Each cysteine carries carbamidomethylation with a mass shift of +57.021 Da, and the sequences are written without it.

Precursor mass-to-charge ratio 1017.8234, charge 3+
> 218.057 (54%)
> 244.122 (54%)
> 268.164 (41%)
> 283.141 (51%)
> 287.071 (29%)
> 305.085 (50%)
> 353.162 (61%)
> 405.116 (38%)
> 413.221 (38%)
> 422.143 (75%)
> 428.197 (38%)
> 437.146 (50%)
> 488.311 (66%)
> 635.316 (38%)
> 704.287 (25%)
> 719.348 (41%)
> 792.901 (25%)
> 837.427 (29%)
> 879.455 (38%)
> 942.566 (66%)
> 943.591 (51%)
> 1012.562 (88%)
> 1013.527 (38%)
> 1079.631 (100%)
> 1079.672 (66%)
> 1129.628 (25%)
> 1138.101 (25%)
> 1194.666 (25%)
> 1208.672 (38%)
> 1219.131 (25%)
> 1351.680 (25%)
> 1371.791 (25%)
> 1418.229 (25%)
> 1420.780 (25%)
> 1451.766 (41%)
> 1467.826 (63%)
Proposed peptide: GCSYFYSYPAVCEFLQHNNLLSILR
How sure: fairly confident, 90%
Close rivals: -
Mass error: +2.1 ppm; Share of listed intensity explained: 32%; Bonds covered: 7 of 24; Protein's organism: Homo sapiens; Measured neutral mass: 3050.448 Da
What each peak is: 488.31 is y4+, 942.57 is y8+, 1079.63 is y9+, 1467.83 is y12+, 1219.13 is y20++, 218.06 is b2+, 305.09 is b3+, 268.16 is int(PAV), 437.15 is int(CEF)

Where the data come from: Derived from Homo sapiens. The proteins were cleaved with trypsin. Instrument: TripleTOF 5600.